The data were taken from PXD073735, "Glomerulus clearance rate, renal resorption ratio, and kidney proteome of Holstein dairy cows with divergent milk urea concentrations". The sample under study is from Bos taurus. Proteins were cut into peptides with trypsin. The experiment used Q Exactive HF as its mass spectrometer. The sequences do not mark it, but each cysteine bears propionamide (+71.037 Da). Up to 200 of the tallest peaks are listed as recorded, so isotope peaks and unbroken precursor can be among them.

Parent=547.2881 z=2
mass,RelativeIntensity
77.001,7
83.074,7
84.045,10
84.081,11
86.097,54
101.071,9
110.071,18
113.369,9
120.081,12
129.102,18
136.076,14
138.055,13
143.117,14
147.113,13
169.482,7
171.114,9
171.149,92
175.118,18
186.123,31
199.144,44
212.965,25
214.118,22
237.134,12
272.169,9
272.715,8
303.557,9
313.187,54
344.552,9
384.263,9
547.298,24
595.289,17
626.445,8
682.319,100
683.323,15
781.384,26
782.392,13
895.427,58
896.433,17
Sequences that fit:
1) VVNVSSIM[Dioxidation]GR (very likely, 85%)
2) other (long shot, 15%)
Modifications: dioxidation on M8 | Monoisotopic mass: 1092.5597 Da | Precursor mass error: +1.7 ppm | Intensity explained: 66% | Taxon: Bos taurus | Measured neutral mass: 1092.562 Da
Ion assignments: 682.32 is y6, 171.15 is a2, 895.43 is y8, 86.10 is immonium L/I, 313.19 is b3, 199.14 is b2, 186.12 is internal-VN-28, 781.38 is y7, 214.12 is internal-VN, 175.12 is y1, 595.29 is y5, 896.43 is y8+i, 683.32 is y6+i, 782.39 is y7+i